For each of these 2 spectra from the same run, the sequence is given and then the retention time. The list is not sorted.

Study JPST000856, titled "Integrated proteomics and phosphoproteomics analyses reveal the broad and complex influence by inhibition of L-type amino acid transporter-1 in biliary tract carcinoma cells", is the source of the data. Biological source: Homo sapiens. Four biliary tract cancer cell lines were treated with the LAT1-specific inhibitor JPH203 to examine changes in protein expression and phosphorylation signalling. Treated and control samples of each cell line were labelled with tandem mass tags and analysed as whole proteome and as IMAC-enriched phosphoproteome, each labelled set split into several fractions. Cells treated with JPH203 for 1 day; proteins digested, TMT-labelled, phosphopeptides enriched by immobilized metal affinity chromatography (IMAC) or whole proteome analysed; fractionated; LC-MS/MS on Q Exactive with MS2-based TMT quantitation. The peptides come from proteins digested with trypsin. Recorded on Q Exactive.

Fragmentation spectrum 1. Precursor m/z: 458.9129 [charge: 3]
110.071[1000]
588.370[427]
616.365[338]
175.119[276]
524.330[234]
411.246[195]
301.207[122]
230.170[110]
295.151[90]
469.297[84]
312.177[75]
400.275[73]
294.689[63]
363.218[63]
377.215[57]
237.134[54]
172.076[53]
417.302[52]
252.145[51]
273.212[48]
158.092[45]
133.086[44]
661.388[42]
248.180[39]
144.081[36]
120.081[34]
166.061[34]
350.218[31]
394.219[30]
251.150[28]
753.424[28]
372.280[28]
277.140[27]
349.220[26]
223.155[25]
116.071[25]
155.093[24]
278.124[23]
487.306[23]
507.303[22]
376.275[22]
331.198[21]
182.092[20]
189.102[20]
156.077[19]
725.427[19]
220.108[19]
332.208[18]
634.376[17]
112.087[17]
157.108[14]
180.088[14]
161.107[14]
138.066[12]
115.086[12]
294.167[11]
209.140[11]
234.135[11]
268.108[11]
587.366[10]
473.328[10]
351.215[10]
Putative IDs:
1. [TMT6plex]-AVS[Phospho]FHLVHR, probability 99%
Peak annotations:
110.071[1000] imm H
588.370[427] unknown
616.365[338] b4-H3PO4
175.119[276] y1
524.330[234] y4
411.246[195] y3
301.207[122] b1
230.170[110] tag ion
295.151[90] y2-NH3
469.297[84] b3-H3PO4
312.177[75] y2
400.275[73] b2
294.689[63] unknown
363.218[63] unknown
377.215[57] b5-H3PO4++
237.134[54] internal VH
172.076[53] unknown
417.302[52] unknown
252.145[51] unknown
273.212[48] a1
158.092[45] y1-NH3
133.086[44] unknown
661.388[42] y5
248.180[39] unknown
144.081[36] unknown
120.081[34] imm F
166.061[34] unknown
350.218[31] internal HLV
394.219[30] y3-NH3
251.150[28] internal HL
753.424[28] b5-H3PO4
372.280[28] a2
277.140[27] unknown
349.220[26] unknown
223.155[25] internal HL-CO
116.071[25] unknown
155.093[24] unknown
278.124[23] unknown
487.306[23] unknown
507.303[22] y4-NH3
376.275[22] unknown
331.198[21] y5++
182.092[20] unknown
189.102[20] unknown
156.077[19] unknown
725.427[19] unknown
220.108[19] unknown
332.208[18] unknown
634.376[17] unknown
112.087[17] imm R-NH3
157.108[14] y1-H2O
180.088[14] unknown
161.107[14] unknown
138.066[12] unknown
115.086[12] unknown
294.167[11] y2-H2O
209.140[11] internal VH-CO
234.135[11] unknown
268.108[11] unknown
587.366[10] unknown
473.328[10] unknown
351.215[10] unknown
Elution time: 60.3 minutes

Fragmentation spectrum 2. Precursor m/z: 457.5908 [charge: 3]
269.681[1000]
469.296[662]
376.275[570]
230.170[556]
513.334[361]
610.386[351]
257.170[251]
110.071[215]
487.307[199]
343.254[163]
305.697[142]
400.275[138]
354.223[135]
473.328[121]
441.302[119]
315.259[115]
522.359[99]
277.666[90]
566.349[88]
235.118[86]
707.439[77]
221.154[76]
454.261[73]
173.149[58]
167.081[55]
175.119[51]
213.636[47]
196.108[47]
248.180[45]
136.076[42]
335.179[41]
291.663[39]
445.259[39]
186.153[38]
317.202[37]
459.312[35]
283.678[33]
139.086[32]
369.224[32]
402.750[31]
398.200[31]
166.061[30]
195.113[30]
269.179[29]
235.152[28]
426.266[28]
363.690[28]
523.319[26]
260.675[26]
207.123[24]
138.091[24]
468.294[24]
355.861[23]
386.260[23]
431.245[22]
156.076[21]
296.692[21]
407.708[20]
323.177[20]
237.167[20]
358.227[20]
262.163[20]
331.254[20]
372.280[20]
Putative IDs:
1. [TMT6plex]-LGS[Phospho]PPPHK[TMT6plex], probability 99%
Peak annotations:
269.681[1000] unknown
469.296[662] b3-H3PO4
376.275[570] y1
230.170[556] tag ion
513.334[361] y2
610.386[351] y3
257.170[251] y2++
110.071[215] imm H
487.307[199] unknown
343.254[163] b1
305.697[142] y3++
400.275[138] b2
354.223[135] y4++
473.328[121] unknown
441.302[119] unknown
315.259[115] a1
522.359[99] unknown
277.666[90] unknown
566.349[88] b4-H3PO4
235.118[86] internal PH
707.439[77] y4
221.154[76] unknown
454.261[73] unknown
173.149[58] unknown
167.081[55] unknown
175.119[51] unknown
213.636[47] unknown
196.108[47] unknown
248.180[45] unknown
136.076[42] unknown
335.179[41] unknown
291.663[39] unknown
445.259[39] unknown
186.153[38] unknown
317.202[37] unknown
459.312[35] unknown
283.678[33] unknown
139.086[32] unknown
369.224[32] unknown
402.750[31] y5++
398.200[31] unknown
166.061[30] unknown
195.113[30] internal PP
269.179[29] unknown
235.152[28] unknown
426.266[28] unknown
363.690[28] unknown
523.319[26] unknown
260.675[26] unknown
207.123[24] internal PH-CO
138.091[24] unknown
468.294[24] unknown
355.861[23] unknown
386.260[23] unknown
431.245[22] unknown
156.076[21] unknown
296.692[21] unknown
407.708[20] unknown
323.177[20] unknown
237.167[20] unknown
358.227[20] unknown
262.163[20] unknown
331.254[20] unknown
372.280[20] a2
Elution time: 48.0 minutes